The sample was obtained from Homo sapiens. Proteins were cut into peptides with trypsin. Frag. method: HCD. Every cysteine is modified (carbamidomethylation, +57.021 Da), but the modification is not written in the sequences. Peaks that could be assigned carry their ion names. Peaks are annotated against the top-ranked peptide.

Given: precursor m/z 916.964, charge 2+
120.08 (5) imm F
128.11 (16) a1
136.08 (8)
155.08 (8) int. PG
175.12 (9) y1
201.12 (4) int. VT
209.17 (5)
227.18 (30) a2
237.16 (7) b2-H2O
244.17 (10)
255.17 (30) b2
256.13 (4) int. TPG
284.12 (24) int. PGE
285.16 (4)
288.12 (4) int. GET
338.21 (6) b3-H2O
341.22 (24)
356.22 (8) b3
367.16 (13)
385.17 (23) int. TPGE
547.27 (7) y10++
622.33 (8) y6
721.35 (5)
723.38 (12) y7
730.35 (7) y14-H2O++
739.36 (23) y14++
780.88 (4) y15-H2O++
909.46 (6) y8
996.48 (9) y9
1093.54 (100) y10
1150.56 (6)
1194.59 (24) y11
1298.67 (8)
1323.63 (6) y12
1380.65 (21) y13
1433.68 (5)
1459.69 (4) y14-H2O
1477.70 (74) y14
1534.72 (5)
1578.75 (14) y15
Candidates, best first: {"[+42.0106]-LVTPGETPSWTGSGFVR": 0.99}
Chemical formula: C83H125N21O26
Monoisotopic mass: 1831.9105 Da
Share of listed intensity explained: 84%
Bond coverage: 11 of 16
Protein: Laminin subunit beta-2 (LAMB2, P55268)
Residues: 585-601
Protein's organism: Homo sapiens
Measured neutral mass: 1831.913 Da
Order not fixed by the main ion series: L1-V2, G12-V16